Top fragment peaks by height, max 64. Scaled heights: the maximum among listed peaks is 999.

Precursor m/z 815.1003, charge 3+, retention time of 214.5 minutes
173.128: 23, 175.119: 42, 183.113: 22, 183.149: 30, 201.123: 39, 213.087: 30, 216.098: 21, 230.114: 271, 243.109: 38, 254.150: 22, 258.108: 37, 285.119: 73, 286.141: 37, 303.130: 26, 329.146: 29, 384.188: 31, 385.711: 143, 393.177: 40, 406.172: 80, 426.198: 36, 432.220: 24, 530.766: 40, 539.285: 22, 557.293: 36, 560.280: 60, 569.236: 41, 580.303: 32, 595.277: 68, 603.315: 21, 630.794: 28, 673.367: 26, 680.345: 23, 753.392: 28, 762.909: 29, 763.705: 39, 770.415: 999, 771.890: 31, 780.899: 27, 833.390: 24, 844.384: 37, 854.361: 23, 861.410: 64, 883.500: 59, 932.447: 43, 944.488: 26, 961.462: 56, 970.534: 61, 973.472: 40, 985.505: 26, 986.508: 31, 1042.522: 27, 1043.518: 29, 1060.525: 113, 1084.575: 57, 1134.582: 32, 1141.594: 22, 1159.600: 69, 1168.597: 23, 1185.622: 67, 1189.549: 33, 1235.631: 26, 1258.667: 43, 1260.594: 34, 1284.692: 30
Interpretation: LSADGLFEQVVVTNSIPIQQER - confident
Modified residues: none | Elemental formula: C107H175N29O36 | Monoisotopic mass: 2442.2755 Da | Precursor mass error: +1.5 ppm | Matched intensity: 71% | Cleavages seen: 14 of 21 | Precursor neutral mass: 2442.279 Da | Residues whose order the peaks leave open: L1-S2, A3-L6, F7-Q9, Q20-E21
Fragment assignments:
a2	173.13
y1	175.12
b2-H2O	183.11
b2	201.12
int TN	216.10
int EQ-CO	230.11
b3-H2O	254.15
int EQ	258.11
int TNS-H2O	285.12
int DGL	286.14
int TNS	303.13
y6++	385.71
b5-H2O	426.20
y3	432.22
b6-H2O	539.29
b6	557.29
y4	560.28
y5	673.37
y6-NH3	753.39
y6	770.42
y7	883.50
b9	961.46
y8	970.53
b10-H2O	1042.52
b10-H2O isotope	1043.52
b10	1060.53
y9	1084.58
b11-H2O	1141.59
b11	1159.60
y10-NH3	1168.60
y10	1185.62
b12	1258.67
y11	1284.69

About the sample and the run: Protease: trypsin. The spectra come from Q Exactive, and fragmentation was by HCD.